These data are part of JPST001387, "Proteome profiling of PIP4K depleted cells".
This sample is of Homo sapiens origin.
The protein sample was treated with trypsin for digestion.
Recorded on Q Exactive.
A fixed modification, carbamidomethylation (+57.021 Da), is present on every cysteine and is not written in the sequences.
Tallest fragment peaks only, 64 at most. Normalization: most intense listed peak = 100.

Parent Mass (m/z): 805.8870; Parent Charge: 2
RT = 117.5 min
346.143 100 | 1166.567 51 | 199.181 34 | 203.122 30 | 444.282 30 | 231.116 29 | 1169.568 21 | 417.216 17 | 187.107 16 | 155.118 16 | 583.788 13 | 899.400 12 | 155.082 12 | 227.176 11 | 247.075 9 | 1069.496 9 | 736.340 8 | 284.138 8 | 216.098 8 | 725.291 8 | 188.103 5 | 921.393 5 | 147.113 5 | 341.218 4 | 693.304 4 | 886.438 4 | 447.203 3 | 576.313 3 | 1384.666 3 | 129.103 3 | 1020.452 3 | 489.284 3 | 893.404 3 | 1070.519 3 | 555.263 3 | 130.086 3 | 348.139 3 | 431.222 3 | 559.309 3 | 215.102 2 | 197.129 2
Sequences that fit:
- VMDVPGLYCSGWVK, 0.99
Modified residues: only the fixed ones; Theoretical neutral mass: 1609.7633 Da; Precursor error: -2.4 ppm; Organism: Homo sapiens
Annotation: {"y1-H2O": 129.10, "y1-NH3": 130.09, "y1": 147.11, "int. PG": 155.08, "int. DV-CO": 187.11, "int. VP": 197.13, "a2": 203.12, "int. DV": 215.10, "b2": 231.12, "int. MD": 247.08, "b3": 346.14, "y4": 489.28, "y5": 576.31, "y10 2+": 583.79, "y6": 736.34, "y7": 899.40, "y9": 1069.50, "y10": 1166.57}